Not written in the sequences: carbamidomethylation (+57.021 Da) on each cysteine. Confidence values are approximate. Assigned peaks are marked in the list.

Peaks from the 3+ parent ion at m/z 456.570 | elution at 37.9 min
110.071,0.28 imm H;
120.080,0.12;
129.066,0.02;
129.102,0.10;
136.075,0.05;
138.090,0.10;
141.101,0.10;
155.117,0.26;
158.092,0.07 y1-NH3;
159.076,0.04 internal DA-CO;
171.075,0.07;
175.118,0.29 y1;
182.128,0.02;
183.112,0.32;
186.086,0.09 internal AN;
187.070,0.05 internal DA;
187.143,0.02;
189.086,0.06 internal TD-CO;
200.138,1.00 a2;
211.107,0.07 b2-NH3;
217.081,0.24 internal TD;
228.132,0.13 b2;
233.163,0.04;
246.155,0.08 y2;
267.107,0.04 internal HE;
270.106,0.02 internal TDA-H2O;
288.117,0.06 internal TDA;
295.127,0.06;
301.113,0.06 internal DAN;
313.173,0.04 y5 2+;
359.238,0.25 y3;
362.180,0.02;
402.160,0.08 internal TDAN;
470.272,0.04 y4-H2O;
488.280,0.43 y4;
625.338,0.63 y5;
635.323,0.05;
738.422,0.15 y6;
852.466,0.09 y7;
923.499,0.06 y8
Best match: NLTDANIHELAR as its M+1 isotope (0.90)
Mods: none | Formula: C57H95N19O20 | Cleavages seen: 9 of 11 | Measured neutral mass: 1366.688 Da (M+1 peak) | Residues whose order the peaks leave open: N1-L2, T3-D4

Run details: Sampled organism(s): Homo sapiens. Precursors were fragmented using HCD.